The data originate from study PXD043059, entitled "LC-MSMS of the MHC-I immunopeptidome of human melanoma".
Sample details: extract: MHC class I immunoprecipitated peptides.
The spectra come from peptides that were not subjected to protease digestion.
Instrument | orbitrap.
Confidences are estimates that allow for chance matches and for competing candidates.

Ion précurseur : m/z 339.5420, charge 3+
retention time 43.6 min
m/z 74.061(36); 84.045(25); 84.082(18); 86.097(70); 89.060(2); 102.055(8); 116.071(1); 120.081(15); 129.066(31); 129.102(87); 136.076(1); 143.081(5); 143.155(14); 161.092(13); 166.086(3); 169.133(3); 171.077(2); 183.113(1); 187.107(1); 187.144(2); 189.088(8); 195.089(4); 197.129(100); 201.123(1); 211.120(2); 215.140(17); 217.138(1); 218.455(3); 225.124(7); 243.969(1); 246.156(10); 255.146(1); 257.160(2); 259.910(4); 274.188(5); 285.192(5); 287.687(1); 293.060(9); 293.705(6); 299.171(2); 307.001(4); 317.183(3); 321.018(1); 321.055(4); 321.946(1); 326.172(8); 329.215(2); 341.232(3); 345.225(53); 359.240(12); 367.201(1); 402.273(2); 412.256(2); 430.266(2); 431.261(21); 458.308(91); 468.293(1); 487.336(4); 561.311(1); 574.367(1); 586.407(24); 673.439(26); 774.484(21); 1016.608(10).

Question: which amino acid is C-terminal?
The residue is valine (V).

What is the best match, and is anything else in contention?
EITSKIARV - 99%

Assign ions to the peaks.
immonium T at 74.061 | immonium E-H2O at 84.045 | immonium K-NH3 at 84.082 | immonium L/I at 86.097 | a1 at 102.055 | int(TS-CO) at 161.092 | int(TS-H2O) at 171.077 | int(TS) at 189.088 | a2 at 215.140 | b2-H2O at 225.124 | y2-NH3 at 257.160 | y2 at 274.188 | y5-NH3 2+ at 285.192 | y5 2+ at 293.705 | int(TSK-H2O) at 299.171 | int(TSK) at 317.183 | b3-H2O at 326.172 | int(IAR) at 341.232 | y3 at 345.225 | int(ITSK) at 430.266 | y4 at 458.308 | y5 at 586.407 | y6 at 673.439 | y7 at 774.484 | parent at 1016.608